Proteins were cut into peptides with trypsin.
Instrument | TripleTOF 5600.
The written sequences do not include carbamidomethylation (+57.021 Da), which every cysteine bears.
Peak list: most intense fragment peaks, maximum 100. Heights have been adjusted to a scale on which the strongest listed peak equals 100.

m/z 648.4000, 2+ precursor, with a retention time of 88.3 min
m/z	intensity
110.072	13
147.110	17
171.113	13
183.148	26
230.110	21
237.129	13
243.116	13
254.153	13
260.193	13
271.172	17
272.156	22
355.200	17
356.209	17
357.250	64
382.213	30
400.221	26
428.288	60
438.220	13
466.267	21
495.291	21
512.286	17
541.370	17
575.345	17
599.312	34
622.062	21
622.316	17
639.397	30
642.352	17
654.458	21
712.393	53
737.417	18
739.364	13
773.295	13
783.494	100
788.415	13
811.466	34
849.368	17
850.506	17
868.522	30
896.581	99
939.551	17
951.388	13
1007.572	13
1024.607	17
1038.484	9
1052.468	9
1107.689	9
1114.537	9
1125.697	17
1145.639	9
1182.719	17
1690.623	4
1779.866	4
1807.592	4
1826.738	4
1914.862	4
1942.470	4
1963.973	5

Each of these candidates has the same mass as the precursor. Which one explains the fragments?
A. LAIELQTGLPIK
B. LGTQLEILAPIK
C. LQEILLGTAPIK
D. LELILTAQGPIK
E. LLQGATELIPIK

Select B (LGTQLEILAPIK).

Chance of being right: 99%
Fragment assignments: 147.110: y1, 171.113: b2, 254.153: b3-H2O, 260.193: y2, 272.156: b3, 357.250: y3, 382.213: b4-H2O, 400.221: b4, 428.288: y4, 495.291: b5-H2O, 541.370: y5, 639.397: precursor-H2O++, 642.352: b6, 654.458: y6, 737.417: b7-H2O, 783.494: y7, 850.506: b8-H2O, 868.522: b8, 896.581: y8, 939.551: b9, 1107.689: y10-H2O, 1125.697: y10, 1182.719: y11